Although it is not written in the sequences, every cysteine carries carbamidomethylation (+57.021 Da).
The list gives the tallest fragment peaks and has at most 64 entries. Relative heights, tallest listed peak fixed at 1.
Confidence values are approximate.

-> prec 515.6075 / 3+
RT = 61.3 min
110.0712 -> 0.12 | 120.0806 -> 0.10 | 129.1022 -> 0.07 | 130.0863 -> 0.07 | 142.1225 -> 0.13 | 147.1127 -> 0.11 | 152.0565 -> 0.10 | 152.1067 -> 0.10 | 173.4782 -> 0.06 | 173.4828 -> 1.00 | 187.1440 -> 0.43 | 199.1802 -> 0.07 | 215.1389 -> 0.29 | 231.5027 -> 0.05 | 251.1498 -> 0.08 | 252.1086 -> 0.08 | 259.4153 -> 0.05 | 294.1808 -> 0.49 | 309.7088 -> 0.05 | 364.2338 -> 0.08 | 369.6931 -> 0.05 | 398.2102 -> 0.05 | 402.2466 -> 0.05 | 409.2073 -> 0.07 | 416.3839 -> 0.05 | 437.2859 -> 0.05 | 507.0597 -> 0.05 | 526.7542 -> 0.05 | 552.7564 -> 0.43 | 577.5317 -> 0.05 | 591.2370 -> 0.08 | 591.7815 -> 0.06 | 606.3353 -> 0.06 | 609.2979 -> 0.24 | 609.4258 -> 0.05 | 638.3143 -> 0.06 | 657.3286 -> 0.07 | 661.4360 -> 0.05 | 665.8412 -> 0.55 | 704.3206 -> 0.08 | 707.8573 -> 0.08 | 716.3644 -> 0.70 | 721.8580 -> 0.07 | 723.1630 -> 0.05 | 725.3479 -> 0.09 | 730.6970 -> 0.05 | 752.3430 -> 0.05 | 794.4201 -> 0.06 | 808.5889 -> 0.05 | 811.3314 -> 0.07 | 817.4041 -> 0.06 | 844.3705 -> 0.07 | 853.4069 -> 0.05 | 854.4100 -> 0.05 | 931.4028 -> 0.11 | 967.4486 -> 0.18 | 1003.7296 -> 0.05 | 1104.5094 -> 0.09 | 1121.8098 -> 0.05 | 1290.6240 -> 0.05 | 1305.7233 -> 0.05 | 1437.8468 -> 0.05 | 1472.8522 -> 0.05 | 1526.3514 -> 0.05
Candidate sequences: {"LTLLHNQSTQDFK": "high"}
PTMs: none
Calculated mass: 1543.7995 Da
Precursor error: +0.8 ppm
Explained intensity: 57%
Backbone bonds with an ion: 11 of 12
Source protein: GCVT N-terminal domain-containing protein (CHLRE_12g552850v5, A0A2K3D614)
Ions assigned: 716.3644 [y(12)++] | 665.8412 [y(11)++] | 294.1808 [y(2)] | 552.7564 [y(9)++] | 187.1440 [a(2)] | 215.1389 [b(2)] | 609.2979 [y(10)++] | 967.4486 [y(8)] | 110.0712 [immonium H] | 147.1127 [y(1)] | 120.0806 [immonium F] | 1104.5094 [y(9)] | 725.3479 [y(6)] | 364.2338 [internal LLH] | 251.1498 [internal LH] | 252.1086 [internal HN] | 707.8573 [y(12)-NH3++] | 409.2073 [y(3)] | 130.0863 [y(1)-NH3] | 657.3286 [y(11)-NH3++] | 129.1022 [y(1)-H2O] | 638.3143 [y(5)] | 853.4069 [y(7)]

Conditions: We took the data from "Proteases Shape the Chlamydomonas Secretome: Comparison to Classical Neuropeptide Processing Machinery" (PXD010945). The sample was obtained from Chlamydomonas reinhardtii. Peptides were produced with trypsin as the protease. Instrument: Orbitrap Fusion, HCD.